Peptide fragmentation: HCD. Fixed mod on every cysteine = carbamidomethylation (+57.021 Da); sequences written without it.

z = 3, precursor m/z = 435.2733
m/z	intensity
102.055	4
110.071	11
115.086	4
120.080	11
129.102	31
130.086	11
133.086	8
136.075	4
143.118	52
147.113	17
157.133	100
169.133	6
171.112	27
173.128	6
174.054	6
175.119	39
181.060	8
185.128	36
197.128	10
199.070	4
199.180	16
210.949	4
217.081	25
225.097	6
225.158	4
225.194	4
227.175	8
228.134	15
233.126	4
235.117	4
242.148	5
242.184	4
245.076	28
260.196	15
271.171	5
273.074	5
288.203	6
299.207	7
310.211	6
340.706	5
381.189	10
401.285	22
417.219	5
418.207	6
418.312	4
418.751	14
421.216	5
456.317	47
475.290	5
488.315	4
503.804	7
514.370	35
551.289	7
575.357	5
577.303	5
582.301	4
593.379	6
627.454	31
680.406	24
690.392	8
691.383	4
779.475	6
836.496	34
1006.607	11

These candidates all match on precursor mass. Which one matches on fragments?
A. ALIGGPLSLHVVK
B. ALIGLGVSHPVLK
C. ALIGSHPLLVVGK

Final answer: B, ALIGLGVSHPVLK. Count of matched b and y ions: 6 for A, 13 for B and 5 for C.

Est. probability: 0.99
Assignments:
m/z 157.133: a2
m/z 456.317: y4
m/z 185.128: b2
m/z 836.496: y8
m/z 129.102: y1-H2O
m/z 680.406: y6
m/z 147.113: y1
m/z 260.196: y2
m/z 228.134: int GLG
m/z 418.751: y8 2+
m/z 1006.607: y10
m/z 130.086: y1-NH3
m/z 110.071: imm(H)
m/z 381.189: int GVSH
m/z 503.804: y10 2+
m/z 310.211: int PVL
m/z 593.379: y5
m/z 779.475: y7
m/z 421.216: int VSHP
m/z 340.706: y6 2+
m/z 475.290: y9 2+
m/z 242.184: y2-H2O